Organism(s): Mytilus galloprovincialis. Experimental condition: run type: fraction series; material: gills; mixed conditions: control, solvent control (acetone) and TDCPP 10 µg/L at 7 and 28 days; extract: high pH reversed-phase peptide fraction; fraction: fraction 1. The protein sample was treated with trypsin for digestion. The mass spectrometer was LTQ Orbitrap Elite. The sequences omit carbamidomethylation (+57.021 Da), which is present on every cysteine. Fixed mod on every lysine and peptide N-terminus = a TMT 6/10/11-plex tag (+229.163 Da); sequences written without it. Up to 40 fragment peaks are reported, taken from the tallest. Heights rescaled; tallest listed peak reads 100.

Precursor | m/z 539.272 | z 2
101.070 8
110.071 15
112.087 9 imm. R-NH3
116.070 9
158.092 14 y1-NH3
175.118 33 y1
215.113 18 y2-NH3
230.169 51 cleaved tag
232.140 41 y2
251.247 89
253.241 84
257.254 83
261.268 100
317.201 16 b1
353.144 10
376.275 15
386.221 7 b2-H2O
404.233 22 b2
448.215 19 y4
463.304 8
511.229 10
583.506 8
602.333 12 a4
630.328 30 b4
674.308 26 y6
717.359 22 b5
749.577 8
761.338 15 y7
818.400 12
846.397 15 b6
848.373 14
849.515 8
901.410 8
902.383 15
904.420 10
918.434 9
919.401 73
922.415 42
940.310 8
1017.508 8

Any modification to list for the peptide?
No modifications to list.

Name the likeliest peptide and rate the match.
  SSPESEGR: confident

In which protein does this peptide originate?
Vesicle-associated membrane protein-associated protein A (MGAL_10B083913, A0A8B6H3D0), residues 154 to 161; it is shared, with other genes numbering 1.

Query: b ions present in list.
b1, b2, b4, b5 and b6.

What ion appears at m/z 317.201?
m/z 317.201 = b1; the first residue (S), charge 1+.

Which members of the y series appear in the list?
y1, y2, y4, y6 and y7.